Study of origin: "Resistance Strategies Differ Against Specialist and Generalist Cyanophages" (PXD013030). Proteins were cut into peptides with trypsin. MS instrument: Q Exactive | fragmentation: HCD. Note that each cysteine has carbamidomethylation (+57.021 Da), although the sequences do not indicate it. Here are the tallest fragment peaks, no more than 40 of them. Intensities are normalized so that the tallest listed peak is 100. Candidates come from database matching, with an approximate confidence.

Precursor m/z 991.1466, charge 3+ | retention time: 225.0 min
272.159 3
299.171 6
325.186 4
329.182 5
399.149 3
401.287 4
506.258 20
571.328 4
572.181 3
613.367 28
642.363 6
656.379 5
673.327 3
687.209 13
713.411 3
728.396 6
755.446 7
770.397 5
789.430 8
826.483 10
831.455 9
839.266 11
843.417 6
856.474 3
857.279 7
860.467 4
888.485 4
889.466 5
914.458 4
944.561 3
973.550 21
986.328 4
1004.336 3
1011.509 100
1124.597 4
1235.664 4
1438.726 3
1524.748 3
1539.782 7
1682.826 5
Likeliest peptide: ALPLGGFVAFPDDDEDSTIPADDPDLLR (confidence 90%)
Modified residues: none
Formula: C132H199N31O47
Error: +1.5 ppm
Explained intensity: 68%
Cleavages seen: 11 of 27
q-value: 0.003
Neutral mass: 2970.418 Da
Order taken from the database: A1-F7, P11-T18, P24-D25, L26-R28
Annotation:
272.159 3 unknown
299.171 6 unknown
325.186 4 internal PLGG
329.182 5 unknown
399.149 3 internal PADD
401.287 4 y3
506.258 20 y9(2+)
571.328 4 internal PLGGFV
572.181 3 internal PDDDE
613.367 28 y5
642.363 6 unknown
656.379 5 b7
673.327 3 unknown
687.209 13 internal PDDDED
713.411 3 unknown
728.396 6 y6
755.446 7 b8
770.397 5 unknown
789.430 8 unknown
826.483 10 b9
831.455 9 unknown
839.266 11 unknown
843.417 6 y7
856.474 3 unknown
857.279 7 unknown
860.467 4 unknown
888.485 4 unknown
889.466 5 unknown
914.458 4 y8
944.561 3 unknown
973.550 21 b10
986.328 4 unknown
1004.336 3 unknown
1011.509 100 y9
1124.597 4 y10
1235.664 4 unknown
1438.726 3 unknown
1524.748 3 unknown
1539.782 7 unknown
1682.826 5 unknown